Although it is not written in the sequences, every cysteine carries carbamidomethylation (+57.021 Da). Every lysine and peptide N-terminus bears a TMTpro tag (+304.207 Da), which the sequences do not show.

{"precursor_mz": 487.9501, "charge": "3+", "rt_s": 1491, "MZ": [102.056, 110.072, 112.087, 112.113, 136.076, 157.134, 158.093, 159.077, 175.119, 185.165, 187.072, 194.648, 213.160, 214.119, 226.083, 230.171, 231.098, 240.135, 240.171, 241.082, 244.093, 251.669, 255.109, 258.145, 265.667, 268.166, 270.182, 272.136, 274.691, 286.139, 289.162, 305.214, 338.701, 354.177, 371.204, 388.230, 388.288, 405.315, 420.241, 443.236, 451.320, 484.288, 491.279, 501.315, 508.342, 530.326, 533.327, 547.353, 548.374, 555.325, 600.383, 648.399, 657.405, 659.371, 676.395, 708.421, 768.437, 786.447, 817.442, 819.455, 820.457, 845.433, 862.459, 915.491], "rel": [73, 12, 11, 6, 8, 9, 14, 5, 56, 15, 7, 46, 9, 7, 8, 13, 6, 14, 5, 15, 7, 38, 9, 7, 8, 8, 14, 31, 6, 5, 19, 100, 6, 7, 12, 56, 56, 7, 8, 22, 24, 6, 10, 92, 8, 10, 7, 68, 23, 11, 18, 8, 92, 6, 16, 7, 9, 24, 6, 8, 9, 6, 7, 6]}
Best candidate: EEIERLVNR [0.99]
PTMs: only the fixed ones
Elemental formula: C56[13C]7H109N17[15N]2O20
Matched intensity: 38%
Backbone bonds with an ion: 4 of 8
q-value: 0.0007
Order taken from the database: E1-R5
Fragment ions:
- Imm-E, 102.056
- Imm-R-NH3, 112.087
- y_1-NH3, 158.093
- y_1, 175.119
- y_2-NH3, 272.136
- y_2, 289.162
- tag ion, 305.214
- y_3-NH3, 371.204
- y_3, 388.230
- y_4-NH3, 484.288
- y_4, 501.315

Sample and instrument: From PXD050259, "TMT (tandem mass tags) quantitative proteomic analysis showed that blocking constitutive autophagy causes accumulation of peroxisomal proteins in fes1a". The specimen is from Arabidopsis thaliana. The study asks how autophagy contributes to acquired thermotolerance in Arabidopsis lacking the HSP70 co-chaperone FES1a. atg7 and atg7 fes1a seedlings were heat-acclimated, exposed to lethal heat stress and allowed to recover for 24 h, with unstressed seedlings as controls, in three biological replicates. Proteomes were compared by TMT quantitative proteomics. The sample: material: seedlings; medium: MS solid medium. The protein sample was treated with trypsin for digestion. Instrument used: Q Exactive HF. Fragmentation used: HCD.